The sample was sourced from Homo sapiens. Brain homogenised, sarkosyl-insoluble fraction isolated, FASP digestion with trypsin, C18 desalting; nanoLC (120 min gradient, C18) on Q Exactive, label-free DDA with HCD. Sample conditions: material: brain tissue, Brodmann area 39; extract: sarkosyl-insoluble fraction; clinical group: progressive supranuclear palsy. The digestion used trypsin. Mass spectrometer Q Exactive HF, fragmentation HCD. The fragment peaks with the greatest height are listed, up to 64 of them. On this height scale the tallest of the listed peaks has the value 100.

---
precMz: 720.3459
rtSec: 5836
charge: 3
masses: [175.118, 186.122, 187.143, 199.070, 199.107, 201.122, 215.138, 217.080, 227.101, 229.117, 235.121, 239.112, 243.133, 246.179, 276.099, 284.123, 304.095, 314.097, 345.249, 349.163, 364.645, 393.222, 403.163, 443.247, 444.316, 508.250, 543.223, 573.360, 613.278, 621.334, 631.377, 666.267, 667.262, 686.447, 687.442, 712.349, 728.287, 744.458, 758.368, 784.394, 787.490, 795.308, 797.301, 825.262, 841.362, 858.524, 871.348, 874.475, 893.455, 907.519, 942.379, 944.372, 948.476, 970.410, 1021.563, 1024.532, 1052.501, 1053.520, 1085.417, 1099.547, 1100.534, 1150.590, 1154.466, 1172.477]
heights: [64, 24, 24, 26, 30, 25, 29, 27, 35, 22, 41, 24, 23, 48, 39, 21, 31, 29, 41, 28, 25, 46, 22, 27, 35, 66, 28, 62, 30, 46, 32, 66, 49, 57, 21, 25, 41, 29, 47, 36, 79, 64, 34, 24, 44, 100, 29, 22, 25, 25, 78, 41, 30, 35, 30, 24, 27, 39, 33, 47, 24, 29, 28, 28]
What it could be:
  C[Propionamide]EVMHGIEDSEATLEVVVK | moderate, 75%
Observed mass: 2158.016 Da
Peak assignments: y2 246.179, a2 276.099, b2 304.095, y3 345.249, b6 2+ 364.645, b3 403.163, internal TLEV 443.247, y4 444.316, b9 2+ 543.223, y5 573.360, y6 686.447, b6 728.287, y7 787.490, b7 841.362, y8 858.524, b8 970.410, b10-H2O 1154.466, b10 1172.477